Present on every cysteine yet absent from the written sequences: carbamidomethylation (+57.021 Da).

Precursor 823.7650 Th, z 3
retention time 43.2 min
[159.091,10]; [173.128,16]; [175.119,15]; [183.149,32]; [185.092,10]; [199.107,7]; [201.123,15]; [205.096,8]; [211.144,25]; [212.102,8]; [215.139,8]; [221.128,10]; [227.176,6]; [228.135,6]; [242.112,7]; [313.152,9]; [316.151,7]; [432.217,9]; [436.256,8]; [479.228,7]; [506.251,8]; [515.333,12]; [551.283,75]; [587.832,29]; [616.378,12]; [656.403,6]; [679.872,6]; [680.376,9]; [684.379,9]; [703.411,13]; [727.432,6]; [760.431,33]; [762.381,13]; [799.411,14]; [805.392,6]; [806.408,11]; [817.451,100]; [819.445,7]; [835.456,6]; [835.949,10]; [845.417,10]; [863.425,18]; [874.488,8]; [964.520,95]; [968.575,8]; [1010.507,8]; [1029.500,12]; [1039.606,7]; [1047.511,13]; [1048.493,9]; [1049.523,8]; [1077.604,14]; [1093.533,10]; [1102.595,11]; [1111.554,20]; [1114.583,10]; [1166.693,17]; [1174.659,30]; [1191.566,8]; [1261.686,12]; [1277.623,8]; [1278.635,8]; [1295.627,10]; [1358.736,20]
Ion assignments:
175.119 y1 +R
515.333 y5
616.378 y6 +T
703.411 y7 +S
760.431 y8 +G
817.451 y9 +G
964.520 y10 +F
1077.604 y11 +I
1174.659 y12 +P
587.832 y12^2
1261.686 y13 +S
1358.736 y14 +P
679.872 y14^2
835.949 y17^2 +PNT
684.379 b6
1111.554 b10
1295.627 b12 +PS
1093.533 b10-18
1191.566 b11-17
1277.623 b12-18
221.128 a2
183.149 int. PI-28
185.092 int. PS
199.107 int. TP
205.096 int. FG
211.144 int. PI
212.102 int. PN
227.176 int. LL
228.135 int. GGL
313.152 int. PNT
436.256 int. PPQL
551.283 int. PPQLD
680.376 y14^2 iso1
1278.635 b12-18 iso1
Call: FTPPQLDPNTPSPIFGGSTGGLLR, 99%
Formula: C112H173N29O34
Matched intensity: 70%
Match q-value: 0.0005
Measured neutral mass: 2468.273 Da
Specificity: one end was not made by the enzyme
Order not fixed by the main ion series: F1-L6, P8-T10, G20-L23

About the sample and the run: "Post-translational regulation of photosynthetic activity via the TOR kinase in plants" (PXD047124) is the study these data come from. Sample: Nicotiana benthamiana. The digest was prepared with trypsin. Spectra from Q Exactive, fragmentation method HCD.